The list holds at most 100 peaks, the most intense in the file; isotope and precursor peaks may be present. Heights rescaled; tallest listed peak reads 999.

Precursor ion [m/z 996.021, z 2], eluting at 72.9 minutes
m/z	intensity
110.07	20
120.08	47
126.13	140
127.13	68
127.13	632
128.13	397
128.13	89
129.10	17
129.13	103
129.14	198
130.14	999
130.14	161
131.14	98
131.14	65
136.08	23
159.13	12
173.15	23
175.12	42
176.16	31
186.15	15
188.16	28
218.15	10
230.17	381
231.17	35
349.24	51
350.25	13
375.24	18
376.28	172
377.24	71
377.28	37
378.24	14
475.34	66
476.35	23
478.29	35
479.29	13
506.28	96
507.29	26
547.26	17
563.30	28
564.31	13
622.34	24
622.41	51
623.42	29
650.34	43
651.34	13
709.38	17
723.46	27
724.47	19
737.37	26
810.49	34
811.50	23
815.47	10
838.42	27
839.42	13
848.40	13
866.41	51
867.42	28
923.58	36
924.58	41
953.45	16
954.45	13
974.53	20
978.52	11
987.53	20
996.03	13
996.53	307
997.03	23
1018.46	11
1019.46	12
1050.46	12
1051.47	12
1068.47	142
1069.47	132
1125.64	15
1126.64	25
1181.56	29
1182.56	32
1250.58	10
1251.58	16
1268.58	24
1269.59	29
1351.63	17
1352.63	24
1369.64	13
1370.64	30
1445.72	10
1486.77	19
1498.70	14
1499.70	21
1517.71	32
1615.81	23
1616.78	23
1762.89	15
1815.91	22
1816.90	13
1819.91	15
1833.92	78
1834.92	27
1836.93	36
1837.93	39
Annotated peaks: [(376.28, "y1 +K[TMT6plex]"), (475.34, "y2 +V"), (622.41, "y3 +F"), (723.46, "y4 +T"), (810.49, "y5 +S"), (923.58, "y6 +L"), (1125.64, "y8 +SD"), (377.24, "b1 +[TMT6plex]-F"), (506.28, "b2 +E"), (563.30, "b3 +G"), (650.34, "b4 +S"), (737.37, "b5 +S"), (866.41, "b6 +E"), (953.45, "b7 +S"), (1068.47, "b8 +D"), (1181.56, "b9 +L"), (1268.58, "b10 +S"), (1369.64, "b11 +T"), (848.40, "b6-H2O"), (1050.46, "b8-H2O"), (1250.58, "b10-H2O"), (1351.63, "b11-H2O"), (1498.70, "b12-H2O"), (349.24, "a1"), (478.29, "a2"), (622.34, "a4"), (709.38, "a5"), (838.42, "a6"), (120.08, "immonium F"), (230.17, "tag ion"), (126.13, "reporter ion"), (127.13, "reporter ion"), (127.13, "reporter ion"), (128.13, "reporter ion"), (128.13, "reporter ion"), (129.13, "reporter ion"), (129.14, "reporter ion"), (130.14, "reporter ion"), (130.14, "reporter ion"), (131.14, "reporter ion"), (131.14, "reporter ion"), (231.17, "tag ion isotope"), (350.25, "a1 isotope"), (377.28, "y1 isotope"), (378.24, "b1 isotope"), (476.35, "y2 isotope"), (479.29, "a2 isotope"), (507.29, "b2 isotope"), (564.31, "b3 isotope"), (623.42, "y3 isotope"), (651.34, "b4 isotope"), (724.47, "y4 isotope"), (811.50, "y5 isotope"), (839.42, "a6 isotope"), (867.42, "b6 isotope"), (924.58, "y6 isotope"), (954.45, "b7 isotope"), (1051.47, "b8-H2O isotope"), (1069.47, "b8 isotope"), (1182.56, "b9 isotope"), (1269.59, "b10 isotope"), (1352.63, "b11-H2O isotope"), (1499.70, "b12-H2O isotope")]
Interpretation: [TMT6plex]-FEGSSESDLSTFVK[TMT6plex] (0.99)
Theoretical neutral mass: 1990.0301 Da | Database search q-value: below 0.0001 | Observed mass: 1990.027 Da

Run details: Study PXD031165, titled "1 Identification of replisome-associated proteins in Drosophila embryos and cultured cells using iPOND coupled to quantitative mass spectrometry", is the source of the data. This one is from Drosophila melanogaster. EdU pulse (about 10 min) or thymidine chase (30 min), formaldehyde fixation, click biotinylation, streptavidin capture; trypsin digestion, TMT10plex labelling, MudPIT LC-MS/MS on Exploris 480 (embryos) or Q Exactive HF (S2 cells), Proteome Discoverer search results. Recorded for this sample: extract: iPOND streptavidin pull-down of EdU-labelled nascent chromatin; multiplexed conditions: EdU pulse and thymidine chase replicates. The proteins underwent trypsin digestion. The technique used to fragment the peptides was HCD.